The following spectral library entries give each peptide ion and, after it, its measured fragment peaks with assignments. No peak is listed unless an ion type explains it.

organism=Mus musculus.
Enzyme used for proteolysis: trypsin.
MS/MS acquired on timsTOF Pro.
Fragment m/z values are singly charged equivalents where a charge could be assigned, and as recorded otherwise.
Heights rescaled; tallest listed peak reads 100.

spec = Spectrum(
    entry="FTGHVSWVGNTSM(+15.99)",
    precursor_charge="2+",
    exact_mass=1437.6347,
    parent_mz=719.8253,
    peaks=[(253.083,28,"y2"),(443.199,32,"b4"),(468.172,30,"y4"),(507.186,38,"y5-H2O"),(524.256,38,"b5-H2O"),(525.203,40,"y5"),(542.271,37,"b5"),(624.263,29,"y6"),(637.286,29,"y12-H2O²⁺"),(787.383,38,"a7"),(815.383,47,"b7"),(914.447,60,"b8"),(1085.511,20,"b10"),(1168.546,33,"b11-H2O"),(1186.563,35,"b11"),(1256.577,100,"b12-NH3")]
)
P(correct): 0.99

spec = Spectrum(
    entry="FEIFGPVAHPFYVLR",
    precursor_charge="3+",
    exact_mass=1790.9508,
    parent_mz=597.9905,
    peaks=[(249.122,18,"a2"),(277.117,12,"b2"),(390.201,5,"b3"),(405.223,3,"PVAH internal"),(408.190,6,"PFY internal"),(501.775,4,"y8²⁺"),(550.335,4,"y4"),(551.311,5,"y9²⁺"),(697.403,9,"y5"),(777.426,4,"y6-NH3"),(794.453,100,"y6"),(914.481,5,"y7-NH3"),(931.513,37,"y7"),(1002.547,18,"y8"),(1101.614,4,"y9"),(1198.670,31,"y10"),(1255.691,52,"y11"),(1402.761,57,"y12"),(1515.844,18,"y13"),(1626.889,4,"y14-H2O"),(1644.887,8,"y14")]
)
P(correct): 0.99

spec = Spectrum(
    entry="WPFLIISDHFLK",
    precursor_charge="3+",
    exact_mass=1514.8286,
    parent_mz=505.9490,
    peaks=[(431.207,18,"b3"),(471.294,12,"PFLI internal"),(487.192,10,"SDHF internal"),(657.376,22,"b5"),(659.352,20,"y5"),(665.378,16,"y11²⁺"),(685.370,14,"b11²⁺"),(746.383,100,"y6"),(859.467,51,"y7"),(972.550,13,"y8"),(1085.636,18,"y9"),(1329.747,13,"y11")]
)
P(correct): 0.99

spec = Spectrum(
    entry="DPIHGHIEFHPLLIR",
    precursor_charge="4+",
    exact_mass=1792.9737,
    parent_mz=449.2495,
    peaks=[(227.173,3,"LL internal"),(271.175,3,"y2-NH3"),(288.202,3,"y2"),(308.165,2,"b3-H2O"),(324.226,6,"PLL internal"),(332.144,2,"HGH internal"),(384.262,6,"y3-NH3"),(401.285,33,"y3"),(414.173,3,"EFH internal"),(437.212,4,"GHIE internal"),(445.227,4,"b4-H2O"),(497.343,2,"y4-NH3"),(514.370,38,"y4"),(520.253,2,"b5"),(542.281,6,"PIHGH internal"),(594.396,5,"y5-NH3"),(611.422,100,"y5"),(629.312,5,"a6"),(637.869,3,"y10²⁺"),(655.365,2,"PIHGHI internal"),(657.307,8,"b6"),(697.345,2,"b12²⁺"),(748.483,14,"y6"),(770.390,4,"b7"),(895.551,6,"y7"),(899.436,2,"b8"),(1024.595,7,"y8"),(1046.499,3,"b9"),(1137.673,7,"y9"),(1313.739,2,"y11-H2O"),(1331.755,7,"y11"),(1468.820,9,"y12")]
)
P(correct): 0.99